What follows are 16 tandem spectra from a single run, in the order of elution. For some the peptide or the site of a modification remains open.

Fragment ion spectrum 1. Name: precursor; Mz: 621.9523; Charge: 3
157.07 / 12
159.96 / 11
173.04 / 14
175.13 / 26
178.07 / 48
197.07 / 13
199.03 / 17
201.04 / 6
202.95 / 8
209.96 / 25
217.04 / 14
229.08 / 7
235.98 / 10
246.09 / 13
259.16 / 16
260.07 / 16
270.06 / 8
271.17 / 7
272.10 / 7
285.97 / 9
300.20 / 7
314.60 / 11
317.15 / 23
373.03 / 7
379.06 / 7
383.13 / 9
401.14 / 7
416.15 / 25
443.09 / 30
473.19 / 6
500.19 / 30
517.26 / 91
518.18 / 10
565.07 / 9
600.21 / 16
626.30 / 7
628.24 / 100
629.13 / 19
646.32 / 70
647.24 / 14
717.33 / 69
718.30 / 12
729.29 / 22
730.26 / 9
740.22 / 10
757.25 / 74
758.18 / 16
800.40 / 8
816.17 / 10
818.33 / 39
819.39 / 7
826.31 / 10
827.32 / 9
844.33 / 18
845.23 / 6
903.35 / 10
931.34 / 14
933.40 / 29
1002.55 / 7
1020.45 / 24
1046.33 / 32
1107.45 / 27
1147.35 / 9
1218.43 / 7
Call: none found
Observed mass: 1862.835 Da

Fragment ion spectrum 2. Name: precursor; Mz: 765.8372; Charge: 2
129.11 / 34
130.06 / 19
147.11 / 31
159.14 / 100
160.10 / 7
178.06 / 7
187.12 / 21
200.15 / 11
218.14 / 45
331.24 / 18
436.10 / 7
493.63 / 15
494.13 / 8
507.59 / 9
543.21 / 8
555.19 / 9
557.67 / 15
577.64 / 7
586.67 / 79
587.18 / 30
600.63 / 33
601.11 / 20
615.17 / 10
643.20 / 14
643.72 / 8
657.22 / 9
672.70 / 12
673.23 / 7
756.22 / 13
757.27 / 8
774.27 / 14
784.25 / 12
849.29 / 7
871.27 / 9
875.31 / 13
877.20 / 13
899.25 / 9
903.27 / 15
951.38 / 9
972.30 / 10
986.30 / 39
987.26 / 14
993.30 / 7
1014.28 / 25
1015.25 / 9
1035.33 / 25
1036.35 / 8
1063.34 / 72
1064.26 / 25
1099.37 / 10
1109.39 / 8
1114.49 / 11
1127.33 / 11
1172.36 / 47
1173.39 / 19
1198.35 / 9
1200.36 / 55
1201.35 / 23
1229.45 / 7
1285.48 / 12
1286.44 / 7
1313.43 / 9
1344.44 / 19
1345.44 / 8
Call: SVDDYH(cam)EC(cam)HLAK [75%]
Observed mass: 1529.660 Da
Ion assignments: 147.11 = y1+; 218.14 = y2+; 331.24 = y3+; 951.38 = y7+; 1114.49 = y8+; 557.67 = y8++; 1229.45 = y9+; 615.17 = y9++; 1344.44 = y10+; 672.70 = y10++; 187.12 = b2+; 774.27 = b6+; 903.27 = b7+; 1063.34 = b8+; 1200.36 = b9+; 600.63 = b9++; 1313.43 = b10+; 657.22 = b10++; 129.11 = y1-H2O+; 200.15 = y2-H2O+; 756.22 = b6-H2O+; 159.14 = a2+; 875.31 = a7+; 1035.33 = a8+; 1285.48 = a10+; 1064.26 = b8+ M+1; 1201.35 = b9+ M+1; 1345.44 = y10+ M+1

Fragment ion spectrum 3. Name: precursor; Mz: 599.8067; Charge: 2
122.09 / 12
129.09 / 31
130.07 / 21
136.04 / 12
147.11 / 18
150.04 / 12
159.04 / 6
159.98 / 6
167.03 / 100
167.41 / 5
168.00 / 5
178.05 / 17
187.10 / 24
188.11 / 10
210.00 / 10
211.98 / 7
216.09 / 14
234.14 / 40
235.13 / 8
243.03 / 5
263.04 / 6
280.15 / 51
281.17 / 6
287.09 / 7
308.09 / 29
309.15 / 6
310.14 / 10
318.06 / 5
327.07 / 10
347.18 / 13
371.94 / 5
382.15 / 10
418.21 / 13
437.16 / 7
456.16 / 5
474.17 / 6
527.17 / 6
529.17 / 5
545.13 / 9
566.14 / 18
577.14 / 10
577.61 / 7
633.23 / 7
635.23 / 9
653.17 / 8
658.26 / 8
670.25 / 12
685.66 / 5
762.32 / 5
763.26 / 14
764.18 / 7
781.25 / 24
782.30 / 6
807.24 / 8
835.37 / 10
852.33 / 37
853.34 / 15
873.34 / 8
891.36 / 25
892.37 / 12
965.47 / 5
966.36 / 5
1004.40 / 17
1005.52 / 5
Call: H(cam)IEESQALSK [55%] / (cam)-HIEESQALSK [35%]
Too few site-determining ions to place the modification firmly.
Observed mass: 1197.599 Da
Ion assignments for the leading candidate: 147.11 = y1+; 234.14 = y2+; 347.18 = y3+; 418.21 = y4+; 633.23 = y6+; 762.32 = y7+; 891.36 = y8+; 1004.40 = y9+; 308.09 = b2+; 437.16 = b3+; 566.14 = b4+; 653.17 = b5+; 327.07 = b5++; 781.25 = b6+; 852.33 = b7+; 965.47 = b8+; 129.09 = y1-H2O+; 216.09 = y2-H2O+; 529.17 = y5-NH3+; 873.34 = y8-H2O+; 635.23 = b5-H2O+; 763.26 = b6-H2O+; 835.37 = b7-NH3+; 167.03 = a1+; 280.15 = a2+; 382.15 = y7++ or b6-H2O++; 782.30 = b6+ M+1; 853.34 = b7+ M+1; 892.37 = y8+ M+1; 1005.52 = y9+ M+1

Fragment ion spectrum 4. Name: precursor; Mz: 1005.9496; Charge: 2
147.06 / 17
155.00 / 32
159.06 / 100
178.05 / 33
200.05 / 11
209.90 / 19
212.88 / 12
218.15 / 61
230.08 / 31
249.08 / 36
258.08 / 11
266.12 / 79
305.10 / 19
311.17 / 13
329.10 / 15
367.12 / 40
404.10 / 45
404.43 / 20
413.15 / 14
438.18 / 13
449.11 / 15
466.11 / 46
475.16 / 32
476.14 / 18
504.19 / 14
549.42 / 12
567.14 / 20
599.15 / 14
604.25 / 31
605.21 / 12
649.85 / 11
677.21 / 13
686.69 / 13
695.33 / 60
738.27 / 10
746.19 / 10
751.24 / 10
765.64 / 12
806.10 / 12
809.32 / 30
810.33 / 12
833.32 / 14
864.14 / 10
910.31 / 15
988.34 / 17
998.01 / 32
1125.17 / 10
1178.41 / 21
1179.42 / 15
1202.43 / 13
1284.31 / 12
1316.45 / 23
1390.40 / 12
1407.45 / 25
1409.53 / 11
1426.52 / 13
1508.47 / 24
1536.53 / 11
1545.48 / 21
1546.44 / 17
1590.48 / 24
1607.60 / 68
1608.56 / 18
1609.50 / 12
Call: HQTVTQNTN(-nh3)GNNDEAWAK [50%] / HQTVTQNTNGN(-nh3)NDEAWAK [20%]
Too few site-determining ions to place the modification firmly.
Observed mass: 2009.885 Da
Ion assignments for the leading candidate: 147.06 = y1+; 218.15 = y2+; 404.10 = y3+; 475.16 = y4+; 604.25 = y5+; 833.32 = y7+; 1202.43 = y11+; 1316.45 = y12+; 1545.48 = y14+; 266.12 = b2+; 367.12 = b3+; 466.11 = b4+; 567.14 = b5+; 695.33 = b6+; 809.32 = b7+; 910.31 = b8+; 504.19 = b9++; 1178.41 = b11+; 1407.45 = b13+; 1536.53 = b14+; 1607.60 = b15+; 200.05 = y2-H2O+; 649.85 = y12-H2O++; 1426.52 = y13-H2O+; 249.08 = b2-NH3+; 449.11 = b4-NH3+; 677.21 = b6-H2O+; 1390.40 = b13-NH3+; 1590.48 = b15-NH3+; 438.18 = a4+; 159.06 = immonium W; 605.21 = y5+ M+1; 810.33 = b7+ M+1; 1179.42 = b11+ M+1; 1546.44 = y14+ M+1; 1608.56 = b15+ M+1

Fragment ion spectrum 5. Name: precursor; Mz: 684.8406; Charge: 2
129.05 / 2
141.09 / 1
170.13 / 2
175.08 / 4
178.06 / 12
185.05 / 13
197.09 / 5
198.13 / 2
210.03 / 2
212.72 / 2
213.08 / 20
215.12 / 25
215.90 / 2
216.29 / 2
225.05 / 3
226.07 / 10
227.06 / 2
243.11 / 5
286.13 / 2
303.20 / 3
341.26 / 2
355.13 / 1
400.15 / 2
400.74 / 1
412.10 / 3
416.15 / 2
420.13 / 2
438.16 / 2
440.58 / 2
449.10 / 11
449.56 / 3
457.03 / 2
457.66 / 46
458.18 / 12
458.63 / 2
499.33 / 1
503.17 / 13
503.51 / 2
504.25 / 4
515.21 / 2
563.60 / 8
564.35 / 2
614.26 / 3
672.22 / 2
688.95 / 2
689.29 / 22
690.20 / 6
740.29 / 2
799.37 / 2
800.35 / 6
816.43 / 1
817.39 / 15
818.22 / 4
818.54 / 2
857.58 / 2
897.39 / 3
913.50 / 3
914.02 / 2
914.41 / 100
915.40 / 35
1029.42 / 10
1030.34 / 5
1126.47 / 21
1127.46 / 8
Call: ELPDPQE(cam)SIQR [90%]
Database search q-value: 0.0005; Observed mass: 1367.667 Da
Ion assignments: 175.08 = y1+; 303.20 = y2+; 503.17 = y4+; 689.29 = y5+; 817.39 = y6+; 914.41 = y7+; 457.66 = y7++; 1029.42 = y8+; 1126.47 = y9+; 563.60 = y9++; 243.11 = b2+; 800.35 = y6-NH3+; 897.39 = y7-NH3+; 225.05 = b2-H2O+; 226.07 = b2-NH3+; 215.12 = a2+; 690.20 = y5+ M+1; 818.22 = y6+ M+1; 915.40 = y7+ M+1; 1030.34 = y8+ M+1; 1127.46 = y9+ M+1

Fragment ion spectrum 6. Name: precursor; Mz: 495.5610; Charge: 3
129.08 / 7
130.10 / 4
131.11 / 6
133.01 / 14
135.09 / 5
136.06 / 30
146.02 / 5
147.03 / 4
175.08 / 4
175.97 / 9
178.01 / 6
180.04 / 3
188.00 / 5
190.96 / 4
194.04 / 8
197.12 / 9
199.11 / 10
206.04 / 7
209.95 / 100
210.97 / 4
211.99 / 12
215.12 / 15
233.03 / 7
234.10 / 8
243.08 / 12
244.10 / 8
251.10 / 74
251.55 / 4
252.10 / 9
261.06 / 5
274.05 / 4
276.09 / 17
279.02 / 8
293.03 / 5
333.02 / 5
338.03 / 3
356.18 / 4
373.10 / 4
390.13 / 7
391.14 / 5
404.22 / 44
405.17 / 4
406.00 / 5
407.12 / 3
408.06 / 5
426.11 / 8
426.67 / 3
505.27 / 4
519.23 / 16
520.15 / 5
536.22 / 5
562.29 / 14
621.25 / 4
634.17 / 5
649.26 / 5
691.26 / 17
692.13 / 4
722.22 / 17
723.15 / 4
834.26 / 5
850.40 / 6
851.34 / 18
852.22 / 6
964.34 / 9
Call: DYELLC(cam)GDN(deam)TRK [98%]
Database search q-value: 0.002; Observed mass: 1483.661 Da
Ion assignments: 404.22 = y3+; 519.23 = y4+; 691.26 = y6+; 964.34 = y8+; 279.02 = b2+; 408.06 = b3+; 129.08 = y1-H2O+; 390.13 = b3-H2O+; 251.10 = a2+; 426.11 = y7++ or b7++; 851.34 = y7+ or b7+; 136.06 = immonium Y; 405.17 = y3+ M+1; 520.15 = y4+ M+1; 692.13 = y6+ M+1

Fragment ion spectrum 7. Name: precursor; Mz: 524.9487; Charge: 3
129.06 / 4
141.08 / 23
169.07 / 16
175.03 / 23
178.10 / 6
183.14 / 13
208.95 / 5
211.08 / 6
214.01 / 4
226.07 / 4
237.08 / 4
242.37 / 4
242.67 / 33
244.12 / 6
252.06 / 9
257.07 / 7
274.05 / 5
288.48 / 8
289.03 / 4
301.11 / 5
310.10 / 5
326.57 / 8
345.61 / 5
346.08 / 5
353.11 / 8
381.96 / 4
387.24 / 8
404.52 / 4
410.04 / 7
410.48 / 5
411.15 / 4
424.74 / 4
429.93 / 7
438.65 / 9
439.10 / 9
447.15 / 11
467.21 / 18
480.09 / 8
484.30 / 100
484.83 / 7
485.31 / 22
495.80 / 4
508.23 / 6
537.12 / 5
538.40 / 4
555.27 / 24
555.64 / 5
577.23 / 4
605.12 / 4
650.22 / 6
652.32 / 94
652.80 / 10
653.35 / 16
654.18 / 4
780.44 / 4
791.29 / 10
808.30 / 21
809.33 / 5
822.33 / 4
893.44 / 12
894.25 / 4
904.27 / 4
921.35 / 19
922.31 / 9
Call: C(cam)KVHN(-nh3)EGLPAPIVR [45%]
Observed mass: 1571.824 Da
Ion assignments: 175.03 = y1+; 274.05 = y2+; 387.24 = y3+; 484.30 = y4+; 242.67 = y4++; 555.27 = y5+; 652.32 = y6+; 289.03 = b2+; 808.30 = b7+; 921.35 = b8+; 257.07 = y2-NH3+; 791.29 = b7-NH3+; 809.33 = b7+ M+1; 922.31 = b8+ M+1

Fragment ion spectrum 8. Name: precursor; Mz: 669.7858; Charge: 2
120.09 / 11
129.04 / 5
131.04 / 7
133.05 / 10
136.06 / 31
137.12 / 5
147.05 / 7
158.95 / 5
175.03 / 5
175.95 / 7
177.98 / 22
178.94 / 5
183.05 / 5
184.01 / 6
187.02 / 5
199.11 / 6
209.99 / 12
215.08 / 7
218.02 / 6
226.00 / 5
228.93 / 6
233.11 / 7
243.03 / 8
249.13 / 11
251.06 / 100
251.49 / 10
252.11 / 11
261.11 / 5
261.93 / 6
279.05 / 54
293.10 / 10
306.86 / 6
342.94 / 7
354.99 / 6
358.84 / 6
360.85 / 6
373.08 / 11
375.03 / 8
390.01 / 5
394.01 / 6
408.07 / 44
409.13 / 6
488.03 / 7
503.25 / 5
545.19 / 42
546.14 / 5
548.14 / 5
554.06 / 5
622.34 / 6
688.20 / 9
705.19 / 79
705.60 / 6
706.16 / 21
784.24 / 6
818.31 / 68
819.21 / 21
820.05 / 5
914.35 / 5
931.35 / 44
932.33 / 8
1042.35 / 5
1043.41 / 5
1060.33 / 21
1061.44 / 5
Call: DYELLC(cam)GDN(-nh3)TR [70%]
Observed mass: 1337.557 Da
Ion assignments: 175.03 = y1+; 373.08 = y3+; 488.03 = y4+; 545.19 = y5+; 705.19 = y6+; 818.31 = y7+; 931.35 = y8+; 1060.33 = y9+; 279.05 = b2+; 408.07 = b3+; 688.20 = y6-NH3+; 914.35 = y8-NH3+; 1042.35 = y9-H2O+; 1043.41 = y9-NH3+; 261.11 = b2-H2O+; 390.01 = b3-H2O+; 503.25 = b4-H2O+; 251.06 = a2+; 136.06 = immonium Y; 409.13 = b3+ M+1; 546.14 = y5+ M+1; 819.21 = y7+ M+1; 932.33 = y8+ M+1; 1061.44 = y9+ M+1

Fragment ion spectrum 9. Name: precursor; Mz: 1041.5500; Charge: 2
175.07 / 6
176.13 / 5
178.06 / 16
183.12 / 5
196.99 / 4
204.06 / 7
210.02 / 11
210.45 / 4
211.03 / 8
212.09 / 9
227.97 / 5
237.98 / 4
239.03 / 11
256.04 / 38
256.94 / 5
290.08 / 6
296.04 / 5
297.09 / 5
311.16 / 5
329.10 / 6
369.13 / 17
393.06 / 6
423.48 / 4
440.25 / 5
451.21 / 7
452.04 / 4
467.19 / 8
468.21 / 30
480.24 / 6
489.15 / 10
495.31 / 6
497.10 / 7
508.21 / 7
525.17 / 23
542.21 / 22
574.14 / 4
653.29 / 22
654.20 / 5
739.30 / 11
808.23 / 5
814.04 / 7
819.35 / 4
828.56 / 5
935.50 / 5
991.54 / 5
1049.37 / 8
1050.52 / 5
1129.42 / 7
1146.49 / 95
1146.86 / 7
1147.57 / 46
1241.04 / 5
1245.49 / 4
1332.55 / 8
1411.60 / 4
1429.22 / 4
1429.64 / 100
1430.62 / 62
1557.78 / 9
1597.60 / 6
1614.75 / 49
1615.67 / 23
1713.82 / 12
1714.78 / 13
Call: (cam)-TPIVGQPSVPGGPVHLC(cam)PGR [70%]
Observed mass: 2081.085 Da
Ion assignments: 175.07 = y1+; 329.10 = y3+; 489.15 = y4+; 739.30 = y6+; 935.50 = y8+; 1049.37 = y10+; 1146.49 = y11+; 1245.49 = y12+; 1332.55 = y13+; 1429.64 = y14+; 1557.78 = y15+; 1614.75 = y16+; 1713.82 = y17+; 256.04 = b2+; 369.13 = b3+; 468.21 = b4+; 653.29 = b6+; 311.16 = y3-H2O+; 1411.60 = y14-H2O+; 237.98 = b2-H2O+; 239.03 = b2-NH3+; 451.21 = b4-NH3+; 508.21 = b5-NH3+; 819.35 = b8-H2O+; 227.97 = a2+; 440.25 = a4+; 525.17 = b5+ or y10++; 654.20 = b6+ M+1; 1050.52 = y10+ M+1; 1430.62 = y14+ M+1; 1615.67 = y16+ M+1; 1714.78 = y17+ M+1

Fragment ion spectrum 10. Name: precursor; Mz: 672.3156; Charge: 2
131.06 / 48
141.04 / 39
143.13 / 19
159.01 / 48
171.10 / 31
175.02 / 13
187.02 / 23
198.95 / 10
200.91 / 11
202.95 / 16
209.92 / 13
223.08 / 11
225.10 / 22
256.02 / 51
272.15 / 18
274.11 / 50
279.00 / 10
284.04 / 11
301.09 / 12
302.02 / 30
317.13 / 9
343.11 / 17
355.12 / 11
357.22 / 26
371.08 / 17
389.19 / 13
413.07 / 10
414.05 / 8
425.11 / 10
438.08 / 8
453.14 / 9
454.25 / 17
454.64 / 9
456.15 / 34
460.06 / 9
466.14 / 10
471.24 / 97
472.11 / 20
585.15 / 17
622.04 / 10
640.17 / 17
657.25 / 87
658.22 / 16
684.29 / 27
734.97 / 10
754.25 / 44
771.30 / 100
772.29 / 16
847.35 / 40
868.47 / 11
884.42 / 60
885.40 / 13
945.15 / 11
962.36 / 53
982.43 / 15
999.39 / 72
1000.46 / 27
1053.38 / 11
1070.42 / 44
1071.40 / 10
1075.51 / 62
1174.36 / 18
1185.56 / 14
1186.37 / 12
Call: ASDADLNWNN(-nh3)LK [55%] / ASDADLNWN(-nh3)NLK [15%]
Too few site-determining ions to place the modification firmly.
Observed mass: 1342.617 Da
Ion assignments for the leading candidate: 357.22 = y3+; 471.24 = y4+; 657.25 = y5+; 771.30 = y6+; 884.42 = y7+; 999.39 = y8+; 1070.42 = y9+; 1185.56 = y10+; 274.11 = b3+; 460.06 = b5+; 453.14 = y4-H2O+; 754.25 = y6-NH3+; 982.43 = y8-NH3+; 141.04 = b2-H2O+; 256.02 = b3-H2O+; 131.06 = a2+; 317.13 = a4+; 472.11 = y4+ M+1; 658.22 = y5+ M+1; 772.29 = y6+ M+1; 885.40 = y7+ M+1; 1000.46 = y8+ M+1; 1071.40 = y9+ M+1; 1186.37 = y10+ M+1

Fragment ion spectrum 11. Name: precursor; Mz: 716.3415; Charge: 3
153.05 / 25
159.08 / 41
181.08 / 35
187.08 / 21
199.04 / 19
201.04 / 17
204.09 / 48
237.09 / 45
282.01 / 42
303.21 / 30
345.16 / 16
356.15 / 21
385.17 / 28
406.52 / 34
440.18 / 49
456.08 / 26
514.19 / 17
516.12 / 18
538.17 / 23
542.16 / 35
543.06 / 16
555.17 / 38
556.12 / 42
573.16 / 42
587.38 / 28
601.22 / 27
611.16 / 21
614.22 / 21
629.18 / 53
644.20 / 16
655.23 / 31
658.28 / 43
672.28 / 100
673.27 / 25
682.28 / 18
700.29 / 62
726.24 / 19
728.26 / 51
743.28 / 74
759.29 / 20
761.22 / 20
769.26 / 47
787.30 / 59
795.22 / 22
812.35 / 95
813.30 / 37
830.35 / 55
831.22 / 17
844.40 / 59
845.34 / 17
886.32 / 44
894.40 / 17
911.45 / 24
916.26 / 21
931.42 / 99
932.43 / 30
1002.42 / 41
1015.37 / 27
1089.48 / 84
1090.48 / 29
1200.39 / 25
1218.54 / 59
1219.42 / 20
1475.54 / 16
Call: (carb)-HTFSGVASVESASGEAFHVGK [85%]
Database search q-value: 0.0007; Observed mass: 2146.003 Da
Ion assignments: 204.09 = y2+; 303.21 = y3+; 440.18 = y4+; 587.38 = y5+; 658.28 = y6+; 787.30 = y7+; 844.40 = y8+; 931.42 = y9+; 1002.42 = y10+; 1089.48 = y11+; 1218.54 = y12+; 1475.54 = y15+; 181.08 = b1+; 282.01 = b2+; 516.12 = b4+; 672.28 = b6+; 743.28 = b7+; 830.35 = b8+; 187.08 = y2-NH3+; 555.17 = b5-H2O+; 726.24 = b7-NH3+; 812.35 = b8-H2O+; 911.45 = b9-H2O+; 153.05 = a1+; 573.16 = b5+ or b11++; 601.22 = y12-NH3++ or y12-H2O++; 673.27 = b6+ M+1; 813.30 = b8-H2O+ M+1; 831.22 = b8+ M+1; 845.34 = y8+ M+1; 932.43 = y9+ M+1; 1090.48 = y11+ M+1; 1219.42 = y12+ M+1

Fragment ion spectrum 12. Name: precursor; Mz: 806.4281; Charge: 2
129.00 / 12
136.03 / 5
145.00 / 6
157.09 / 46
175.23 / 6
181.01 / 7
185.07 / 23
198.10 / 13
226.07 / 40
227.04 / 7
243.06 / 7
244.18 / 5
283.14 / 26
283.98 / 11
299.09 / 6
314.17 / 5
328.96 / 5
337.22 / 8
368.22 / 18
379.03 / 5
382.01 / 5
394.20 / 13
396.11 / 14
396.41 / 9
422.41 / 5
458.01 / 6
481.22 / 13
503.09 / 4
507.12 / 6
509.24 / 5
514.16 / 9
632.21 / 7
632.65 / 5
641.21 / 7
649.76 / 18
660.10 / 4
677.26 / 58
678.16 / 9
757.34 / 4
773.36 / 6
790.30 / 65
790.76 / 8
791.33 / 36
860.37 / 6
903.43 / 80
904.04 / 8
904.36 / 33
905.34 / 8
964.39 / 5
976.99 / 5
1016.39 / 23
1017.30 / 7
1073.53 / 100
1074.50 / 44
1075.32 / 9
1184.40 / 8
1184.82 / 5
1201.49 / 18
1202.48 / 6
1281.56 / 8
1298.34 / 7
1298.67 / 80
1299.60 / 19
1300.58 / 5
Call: ALEPQGLLLYNGN(-nh3)AR [35%] / ALEPQGLLLYN(-nh3)GNAR [35%]
Too few site-determining ions to place the modification firmly.
Observed mass: 1610.842 Da
Ion assignments for the leading candidate: 514.16 = y5+; 677.26 = y6+; 790.30 = y7+; 396.11 = y7++; 903.43 = y8+; 1016.39 = y9+; 1073.53 = y10+; 1201.49 = y11+; 1298.67 = y12+; 649.76 = y12++; 185.07 = b2+; 314.17 = b3+; 773.36 = y7-NH3+; 1281.56 = y12-NH3+; 157.09 = a2+; 136.03 = immonium Y; 678.16 = y6+ M+1; 1017.30 = y9+ M+1; 1074.50 = y10+ M+1; 1202.48 = y11+ M+1; 1299.60 = y12+ M+1

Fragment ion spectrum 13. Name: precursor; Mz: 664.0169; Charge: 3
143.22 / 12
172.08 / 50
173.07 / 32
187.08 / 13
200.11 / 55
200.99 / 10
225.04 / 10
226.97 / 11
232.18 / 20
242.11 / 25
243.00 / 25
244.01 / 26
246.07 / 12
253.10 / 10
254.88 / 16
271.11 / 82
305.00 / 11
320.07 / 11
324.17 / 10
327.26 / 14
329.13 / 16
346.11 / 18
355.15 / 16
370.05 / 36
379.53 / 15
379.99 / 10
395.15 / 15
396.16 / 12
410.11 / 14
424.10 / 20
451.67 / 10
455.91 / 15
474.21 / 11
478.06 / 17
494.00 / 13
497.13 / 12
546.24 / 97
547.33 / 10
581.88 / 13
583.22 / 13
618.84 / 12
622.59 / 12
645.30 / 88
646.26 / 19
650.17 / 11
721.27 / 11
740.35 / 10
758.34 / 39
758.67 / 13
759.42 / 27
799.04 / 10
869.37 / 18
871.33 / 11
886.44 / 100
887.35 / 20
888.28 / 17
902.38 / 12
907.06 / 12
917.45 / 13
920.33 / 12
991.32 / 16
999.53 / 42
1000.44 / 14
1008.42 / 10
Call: (cam)-AAAVSSGFDGAIQLVSLNGR [70%]
Observed mass: 1989.029 Da
Ion assignments: 232.18 = y2+; 346.11 = y3+; 546.24 = y5+; 645.30 = y6+; 758.34 = y7+; 886.44 = y8+; 999.53 = y9+; 200.11 = b2+; 271.11 = b3+; 370.05 = b4+; 920.33 = b10+; 991.32 = b11+; 329.13 = y3-NH3+; 740.35 = y7-H2O+; 253.10 = b3-H2O+; 583.22 = b7-H2O+; 902.38 = b10-H2O+; 451.67 = b10-H2O++; 172.08 = a2+; 547.33 = y5+ M+1; 646.26 = y6+ M+1; 887.35 = y8+ M+1; 1000.44 = y9+ M+1

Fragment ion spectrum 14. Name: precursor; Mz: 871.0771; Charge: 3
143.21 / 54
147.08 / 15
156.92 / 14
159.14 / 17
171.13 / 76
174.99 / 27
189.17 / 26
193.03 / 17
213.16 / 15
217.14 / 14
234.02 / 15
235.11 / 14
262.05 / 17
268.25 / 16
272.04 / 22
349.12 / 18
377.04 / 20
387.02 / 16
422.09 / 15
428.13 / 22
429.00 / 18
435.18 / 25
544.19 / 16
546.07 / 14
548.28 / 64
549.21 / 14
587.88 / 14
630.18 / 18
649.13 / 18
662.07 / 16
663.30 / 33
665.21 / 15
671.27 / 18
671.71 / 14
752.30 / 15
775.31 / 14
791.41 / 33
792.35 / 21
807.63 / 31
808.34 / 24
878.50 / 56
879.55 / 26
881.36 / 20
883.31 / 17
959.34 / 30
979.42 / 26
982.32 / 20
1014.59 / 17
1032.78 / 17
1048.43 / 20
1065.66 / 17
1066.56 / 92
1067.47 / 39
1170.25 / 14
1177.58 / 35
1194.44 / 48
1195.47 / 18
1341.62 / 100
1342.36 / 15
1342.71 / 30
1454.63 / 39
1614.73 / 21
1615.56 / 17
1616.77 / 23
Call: AVTDC(cam)TSN(deam)FC(cam)LFQSTSKDLLFR [90%]
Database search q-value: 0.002; Observed mass: 2610.209 Da
Ion assignments: 174.99 = y1+; 435.18 = y3+; 548.28 = y4+; 663.30 = y5+; 791.41 = y6+; 878.50 = y7+; 979.42 = y8+; 1066.56 = y9+; 1194.44 = y10+; 1341.62 = y11+; 671.27 = y11++; 1454.63 = y12+; 1614.73 = y13+; 881.36 = y14++; 982.32 = y16++; 1170.25 = y19++; 171.13 = b2+; 272.04 = b3+; 387.02 = b4+; 1048.43 = y9-H2O+; 1177.58 = y10-NH3+; 630.18 = b6-H2O+; 807.63 = y13++ or b14-H2O++; 1032.78 = y17++ or b18++; 549.21 = y4+ M+1; 792.35 = y6+ M+1; 879.55 = y7+ M+1; 1067.47 = y9+ M+1; 1195.47 = y10+ M+1; 1615.56 = y13+ M+1

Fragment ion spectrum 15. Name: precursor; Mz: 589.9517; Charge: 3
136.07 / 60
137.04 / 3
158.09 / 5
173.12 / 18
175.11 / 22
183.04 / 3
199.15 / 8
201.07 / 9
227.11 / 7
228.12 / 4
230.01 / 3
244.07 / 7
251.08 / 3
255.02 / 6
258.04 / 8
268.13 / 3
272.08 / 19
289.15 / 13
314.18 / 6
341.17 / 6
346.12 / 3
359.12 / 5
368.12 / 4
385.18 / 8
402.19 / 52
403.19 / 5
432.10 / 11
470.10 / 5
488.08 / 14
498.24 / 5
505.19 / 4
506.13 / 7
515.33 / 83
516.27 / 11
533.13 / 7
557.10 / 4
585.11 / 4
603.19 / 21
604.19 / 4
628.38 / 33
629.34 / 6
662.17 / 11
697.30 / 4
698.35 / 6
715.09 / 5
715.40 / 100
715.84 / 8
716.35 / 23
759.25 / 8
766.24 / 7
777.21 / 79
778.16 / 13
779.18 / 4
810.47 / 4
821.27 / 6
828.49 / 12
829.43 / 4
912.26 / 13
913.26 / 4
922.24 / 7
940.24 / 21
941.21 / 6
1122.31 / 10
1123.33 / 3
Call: (carb)-MPC(cam)TEDYLSLILNR [85%]
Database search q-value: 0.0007; Observed mass: 1766.833 Da
Ion assignments: 175.11 = y1+; 289.15 = y2+; 402.19 = y3+; 515.33 = y4+; 628.38 = y5+; 715.40 = y6+; 828.49 = y7+; 272.08 = b2+; 432.10 = b3+; 533.13 = b4+; 662.17 = b5+; 777.21 = b6+; 940.24 = b7+; 158.09 = y1-NH3+; 385.18 = y3-NH3+; 498.24 = y4-NH3+; 698.35 = y6-NH3+; 810.47 = y7-H2O+; 759.25 = b6-H2O+; 922.24 = b7-H2O+; 1122.31 = b9-H2O+; 244.07 = a2+; 505.19 = a4+; 912.26 = a7+; 258.04 = y4++ or b4-H2O++; 136.07 = immonium Y; 403.19 = y3+ M+1; 516.27 = y4+ M+1; 629.34 = y5+ M+1; 778.16 = b6+ M+1; 829.43 = y7+ M+1; 941.21 = b7+ M+1; 1123.33 = b9-H2O+ M+1

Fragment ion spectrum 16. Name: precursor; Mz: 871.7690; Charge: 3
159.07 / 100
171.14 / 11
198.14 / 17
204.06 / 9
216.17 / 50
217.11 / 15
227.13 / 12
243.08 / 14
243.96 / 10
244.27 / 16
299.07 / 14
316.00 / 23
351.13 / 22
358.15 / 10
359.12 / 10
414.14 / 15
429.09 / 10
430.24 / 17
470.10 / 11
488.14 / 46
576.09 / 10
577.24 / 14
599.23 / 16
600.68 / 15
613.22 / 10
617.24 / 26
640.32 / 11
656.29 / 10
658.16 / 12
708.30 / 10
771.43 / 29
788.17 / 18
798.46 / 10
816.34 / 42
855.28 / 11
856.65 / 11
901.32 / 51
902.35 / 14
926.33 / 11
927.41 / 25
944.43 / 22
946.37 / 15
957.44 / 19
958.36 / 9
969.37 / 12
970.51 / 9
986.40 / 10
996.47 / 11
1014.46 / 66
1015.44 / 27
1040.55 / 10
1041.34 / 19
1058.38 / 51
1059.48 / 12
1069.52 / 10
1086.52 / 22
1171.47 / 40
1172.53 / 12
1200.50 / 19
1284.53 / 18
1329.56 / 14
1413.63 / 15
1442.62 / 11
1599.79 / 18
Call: (cam)-SVDGKEDLIWELLNQAQEHFGK [50%]
Observed mass: 2612.285 Da
Ion assignments: 204.06 = y2+; 351.13 = y3+; 488.14 = y4+; 617.24 = y5+; 816.34 = y7+; 944.43 = y8+; 1058.38 = y9+; 1171.47 = y10+; 1284.53 = y11+; 429.09 = y11+++; 1413.63 = y12+; 1599.79 = y13+; 359.12 = b3+; 788.17 = b7+; 901.32 = b8+; 1014.46 = b9+; 1200.50 = b10+; 600.68 = b10++; 1329.56 = b11+; 1442.62 = b12+; 470.10 = y4-H2O+; 599.23 = y5-H2O+; 927.41 = y8-NH3+; 996.47 = b9-H2O+; 216.17 = a2+; 986.40 = a9+; 656.29 = b11-H2O++ or b6-NH3+; 159.07 = immonium W; 902.35 = b8+ M+1; 1015.44 = b9+ M+1; 1059.48 = y9+ M+1

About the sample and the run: enzyme=trypsin. Peptide fragmentation: HCD. Low-resolution MS/MS; allow 0.5 m/z on fragment masses.